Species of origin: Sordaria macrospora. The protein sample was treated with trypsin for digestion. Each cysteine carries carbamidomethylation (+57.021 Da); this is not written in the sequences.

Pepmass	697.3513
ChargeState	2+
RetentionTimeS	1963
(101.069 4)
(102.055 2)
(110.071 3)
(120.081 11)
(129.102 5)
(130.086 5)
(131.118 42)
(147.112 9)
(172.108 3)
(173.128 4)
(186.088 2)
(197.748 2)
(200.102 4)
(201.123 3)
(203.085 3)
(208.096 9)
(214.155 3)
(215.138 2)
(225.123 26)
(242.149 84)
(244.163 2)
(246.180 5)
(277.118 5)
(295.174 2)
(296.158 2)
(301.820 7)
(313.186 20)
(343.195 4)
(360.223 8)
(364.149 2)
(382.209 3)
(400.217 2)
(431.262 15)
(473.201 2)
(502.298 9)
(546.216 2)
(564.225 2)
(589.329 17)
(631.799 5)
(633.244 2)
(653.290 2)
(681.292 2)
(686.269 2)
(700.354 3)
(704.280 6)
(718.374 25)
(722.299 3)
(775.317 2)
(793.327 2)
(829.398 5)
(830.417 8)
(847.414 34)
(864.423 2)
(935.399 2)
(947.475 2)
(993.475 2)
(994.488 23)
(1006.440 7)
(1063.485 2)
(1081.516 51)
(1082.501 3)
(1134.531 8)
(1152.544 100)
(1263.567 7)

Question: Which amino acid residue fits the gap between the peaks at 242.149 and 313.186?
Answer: The observed gap, 71.037, agrees with the residue mass of alanine (A), 71.037.

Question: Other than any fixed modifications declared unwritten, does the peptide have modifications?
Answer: No, nothing to report.

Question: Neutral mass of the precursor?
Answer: 1392.688 Da; that is (m/z − 1.00728) times 2.

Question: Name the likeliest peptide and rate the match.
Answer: LQASFEESAANVK
Reliability: firm

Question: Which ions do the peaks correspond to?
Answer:
| m/z | ion |
|---|---|
| 101.069 | imm(Q) |
| 102.055 | imm(E) |
| 120.081 | imm(F) |
| 129.102 | y1-H2O |
| 130.086 | y1-NH3 |
| 147.112 | y1 |
| 172.108 | int. QA-CO |
| 186.088 | int. AN |
| 200.102 | int. QA |
| 214.155 | a2 |
| 225.123 | b2-NH3 |
| 242.149 | b2 |
| 246.180 | y2 |
| 277.118 | int. FE |
| 295.174 | y6^2+ |
| 296.158 | b3-NH3 |
| 313.186 | b3 |
| 343.195 | y3-NH3 |
| 360.223 | y3 |
| 364.149 | int. SFE |
| 382.209 | b4-H2O |
| 400.217 | b4 |
| 431.262 | y4 |
| 502.298 | y5 |
| 589.329 | y6 |
| 631.799 | y12-H2O^2+ |
| 700.354 | y7-H2O |
| 718.374 | y7 |
| 829.398 | y8-H2O |
| 847.414 | y8 |
| 994.488 | y9 |
| 1081.516 | y10 |
| 1134.531 | y11-H2O |
| 1152.544 | y11 |
| 1263.567 | y12-NH3 |

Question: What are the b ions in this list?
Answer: b2, b3 and b4.

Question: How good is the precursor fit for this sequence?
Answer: Calculated m/z 697.3515 implies an error of -0.3 ppm.